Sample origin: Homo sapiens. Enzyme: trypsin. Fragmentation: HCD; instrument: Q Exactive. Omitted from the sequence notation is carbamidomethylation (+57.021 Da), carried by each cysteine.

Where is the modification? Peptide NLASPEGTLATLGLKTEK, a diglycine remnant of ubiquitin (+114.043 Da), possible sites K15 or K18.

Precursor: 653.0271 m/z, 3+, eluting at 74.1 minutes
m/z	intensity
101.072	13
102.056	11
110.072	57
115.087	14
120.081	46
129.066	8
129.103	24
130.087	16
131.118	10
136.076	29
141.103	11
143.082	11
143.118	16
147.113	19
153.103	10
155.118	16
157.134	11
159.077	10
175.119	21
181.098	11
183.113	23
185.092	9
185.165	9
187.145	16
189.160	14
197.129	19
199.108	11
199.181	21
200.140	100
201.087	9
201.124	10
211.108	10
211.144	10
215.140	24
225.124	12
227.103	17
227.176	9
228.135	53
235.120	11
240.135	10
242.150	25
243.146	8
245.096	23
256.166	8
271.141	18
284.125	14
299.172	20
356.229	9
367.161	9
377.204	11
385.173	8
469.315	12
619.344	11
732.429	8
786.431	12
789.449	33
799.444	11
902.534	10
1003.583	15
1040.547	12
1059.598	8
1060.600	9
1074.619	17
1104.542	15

Evidence: y1 at 147.113 and y3 at 377.204. Fits K15. Does not fit K18. Assigned site K15: NLASPEGTLATLGLK(+114.04)TEK.

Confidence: very strong, 99%
Peak annotations:
a2: 200.14
b2: 228.14
y6: 789.45
y1-18: 129.10
b3: 299.17
y1: 147.11
y9: 1074.62
y1-17: 130.09
y8: 1003.58
PEG internal: 284.13
y14^2+: 786.43
y3: 377.20
y4: 619.34
imm E: 102.06
y7: 902.53
b2-17: 211.11
ASPE internal: 385.17
y5: 732.43